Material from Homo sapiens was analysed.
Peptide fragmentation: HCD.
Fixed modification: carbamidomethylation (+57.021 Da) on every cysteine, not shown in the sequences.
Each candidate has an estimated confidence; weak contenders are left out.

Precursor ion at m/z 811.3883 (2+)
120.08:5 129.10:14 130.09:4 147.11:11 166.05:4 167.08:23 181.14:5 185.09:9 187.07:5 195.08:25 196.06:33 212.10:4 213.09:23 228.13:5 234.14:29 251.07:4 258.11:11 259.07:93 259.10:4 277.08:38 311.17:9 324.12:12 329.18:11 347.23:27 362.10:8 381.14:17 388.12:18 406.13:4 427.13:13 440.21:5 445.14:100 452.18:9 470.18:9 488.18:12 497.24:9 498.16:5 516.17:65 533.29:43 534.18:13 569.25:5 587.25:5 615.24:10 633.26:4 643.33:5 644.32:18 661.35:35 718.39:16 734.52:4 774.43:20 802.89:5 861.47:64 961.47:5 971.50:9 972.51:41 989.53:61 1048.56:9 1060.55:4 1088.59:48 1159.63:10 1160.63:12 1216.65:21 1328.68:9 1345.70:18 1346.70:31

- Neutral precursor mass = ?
  With 1.00728 as the proton mass, (m/z − 1.00728) × 2 = 1620.762 Da.

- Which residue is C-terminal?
  Residue: lysine (K).

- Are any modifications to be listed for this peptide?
  Yes. On the peptide: oxidation on M2.

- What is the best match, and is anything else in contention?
  EM[Oxidation]EGAVQSIQGELSK
Confidence: 99%

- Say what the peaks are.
  129.10 = y1-H2O | 130.09 = y1-NH3 | 147.11 = y1 | 187.07 = internal EG | 213.09 = b2-CH4SO | 228.13 = internal VQ | 234.14 = y2 | 258.11 = internal EGA | 259.07 = b2-H2O | 277.08 = b2 | 311.17 = internal QSI-H2O | 329.18 = internal QSI | 347.23 = y3 | 388.12 = b3-H2O | 406.13 = b3 | 445.14 = b4-H2O | 516.17 = b5-H2O | 533.29 = y5 | 534.18 = b5 | 615.24 = b6-H2O | 633.26 = b6 | 643.33 = y6-H2O | 644.32 = y6-NH3 | 661.35 = y6 | 774.43 = y7 | 861.47 = y8 | 971.50 = y9-H2O | 972.51 = y9-NH3 | 989.53 = y9 | 1088.59 = y10 | 1159.63 = y11 | 1160.63 = y11 M+1 | 1216.65 = y12 | 1345.70 = y13

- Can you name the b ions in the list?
  b2, b3, b5 and b6.

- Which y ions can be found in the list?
  y1, y2, y3, y5, y6, y7, y8, y9, y10, y11, y12 and y13.

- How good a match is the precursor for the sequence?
  The m/z calculates to 811.3905, so the error is -2.7 ppm.

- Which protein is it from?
  Caveolae-associated protein 1 (CAVIN1, Q6NZI2), residues 81 to 95.